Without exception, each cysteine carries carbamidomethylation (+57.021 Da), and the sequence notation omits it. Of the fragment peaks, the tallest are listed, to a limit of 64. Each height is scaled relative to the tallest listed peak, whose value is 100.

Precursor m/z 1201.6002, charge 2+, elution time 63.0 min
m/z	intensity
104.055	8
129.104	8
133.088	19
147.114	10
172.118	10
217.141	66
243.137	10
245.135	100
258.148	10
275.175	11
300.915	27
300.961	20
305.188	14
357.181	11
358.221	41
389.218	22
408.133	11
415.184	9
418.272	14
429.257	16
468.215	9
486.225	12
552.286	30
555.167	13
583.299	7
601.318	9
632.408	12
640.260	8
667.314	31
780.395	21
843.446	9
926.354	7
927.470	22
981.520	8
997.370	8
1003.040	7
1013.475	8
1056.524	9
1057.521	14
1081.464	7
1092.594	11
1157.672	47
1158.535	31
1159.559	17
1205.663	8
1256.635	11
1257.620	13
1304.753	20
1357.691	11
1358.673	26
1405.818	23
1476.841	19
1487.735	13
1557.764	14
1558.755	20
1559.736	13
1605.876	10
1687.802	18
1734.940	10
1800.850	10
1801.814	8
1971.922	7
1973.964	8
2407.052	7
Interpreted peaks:
147.114 y1 +K
305.188 y3 +AS
418.272 y4 +L
632.408 y6 +TL
1157.672 y11
1304.753 y12 +F
1405.818 y13 +T
1476.841 y14 +A
1605.876 y15 +E
1734.940 y16 +E
408.133 b3 +MM[+15.9949]E
555.167 b4 +M[+15.9949]
926.354 b7 +LEE
997.370 b8 +A
129.104 y1-H2O
104.055 imm M
Ranking:
  MM[+15.9949]EM[+15.9949]LEEATFPIESVTLLASK (prob. 65%)
  M[+15.9949]MEM[+15.9949]LEEATFPIESVTLLASK (prob. 30%)
Same sequence; the site is what is uncertain.
Protein: Aspartate-semialdehyde dehydrogenase (asd, A0AAW8R7L7) | Organism: Carnobacterium divergens | Observed mass: 2401.186 Da
Probable second peptide in the scan: MIIANGLEAETVTEFLDYNQK/2 at m/z 1200.11, with b2 245.135, y2 275.175, b3 358.221, y3 389.218, b4 429.257, y4 552.286, y5 667.314, y6 780.395, y7 927.470, y10 1256.635, y13 1557.764

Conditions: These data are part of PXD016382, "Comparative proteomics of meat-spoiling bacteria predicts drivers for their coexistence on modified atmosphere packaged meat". Sample conditions: material: bacterial cells; medium: meat simulation medium; time: exponential growth phase. Cleavage enzyme: trypsin. MS instrument: Q Exactive HF-X | fragmentation: HCD.